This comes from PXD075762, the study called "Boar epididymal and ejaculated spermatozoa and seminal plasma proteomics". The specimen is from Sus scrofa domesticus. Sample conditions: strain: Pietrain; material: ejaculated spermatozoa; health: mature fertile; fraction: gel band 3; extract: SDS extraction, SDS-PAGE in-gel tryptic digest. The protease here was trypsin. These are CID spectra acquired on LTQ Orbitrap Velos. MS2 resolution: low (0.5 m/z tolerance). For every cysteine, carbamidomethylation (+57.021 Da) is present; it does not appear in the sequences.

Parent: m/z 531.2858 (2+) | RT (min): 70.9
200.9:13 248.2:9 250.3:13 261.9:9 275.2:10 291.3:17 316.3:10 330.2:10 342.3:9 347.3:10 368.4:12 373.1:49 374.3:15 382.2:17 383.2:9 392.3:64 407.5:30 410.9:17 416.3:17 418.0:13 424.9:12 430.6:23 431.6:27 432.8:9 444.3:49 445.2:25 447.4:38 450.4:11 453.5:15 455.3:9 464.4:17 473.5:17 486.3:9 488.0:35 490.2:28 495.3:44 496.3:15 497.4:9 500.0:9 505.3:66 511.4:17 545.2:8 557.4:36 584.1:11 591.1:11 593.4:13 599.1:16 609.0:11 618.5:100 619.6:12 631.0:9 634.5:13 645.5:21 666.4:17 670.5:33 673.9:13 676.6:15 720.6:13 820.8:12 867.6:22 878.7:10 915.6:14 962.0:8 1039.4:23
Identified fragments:
mz,ion
291.3,y_3 +SGK
392.3,y_4 +T
505.3,y_5 +I
618.5,y_6 +L
447.4,y_9(2+) +FGA
316.3,b_3 +(-17.03)-QGF
373.1,b_4 +G
444.3,b_5 +A
557.4,b_6 +L
670.5,b_7 +I
915.6,b_10 +TSG
416.3,a_5
619.6,y_6 M+1
Assignment: (-17.03)-QGFGALITSGK
P(correct): 0.99
Elemental formula: C48H76N12O15
Monoisotopic mass: 1060.5553 Da
Explained intensity: 39%
Backbone bonds with an ion: 8 of 10
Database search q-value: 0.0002
Precursor neutral mass: 1060.557 Da
Stretches of unproven order: Q1-G2, S9-G10